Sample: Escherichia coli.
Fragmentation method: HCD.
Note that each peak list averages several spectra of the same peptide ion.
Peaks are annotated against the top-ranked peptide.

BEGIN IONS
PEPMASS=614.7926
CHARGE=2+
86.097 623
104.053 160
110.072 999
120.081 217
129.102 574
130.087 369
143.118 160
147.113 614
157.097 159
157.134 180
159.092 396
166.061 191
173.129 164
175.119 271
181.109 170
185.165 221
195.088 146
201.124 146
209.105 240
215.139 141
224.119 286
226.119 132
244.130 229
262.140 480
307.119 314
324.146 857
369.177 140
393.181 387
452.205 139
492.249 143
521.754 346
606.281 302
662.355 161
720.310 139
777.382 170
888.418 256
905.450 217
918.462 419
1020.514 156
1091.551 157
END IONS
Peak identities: y1 at 147.113, y2 at 262.140, y3 at 393.181, y4 at 492.249, y6 at 662.355, y7 at 777.382, y9++ at 521.754, b2 at 324.146, b3 at 452.205, y1-H2O at 129.102, y1-NH3 at 130.087, y2-H2O at 244.130, y8-NH3 at 888.418, b6-NH3 at 720.310, precursor-NH3++ at 606.281, Imm-L/I at 86.097, Imm-M at 104.053, Imm-H at 110.072, Imm-W at 159.092
Match: WHQDGLVMDK
Reliability: 0.99
Mods: none; Matched intensity: 63%; Order taken from the database: G5-L6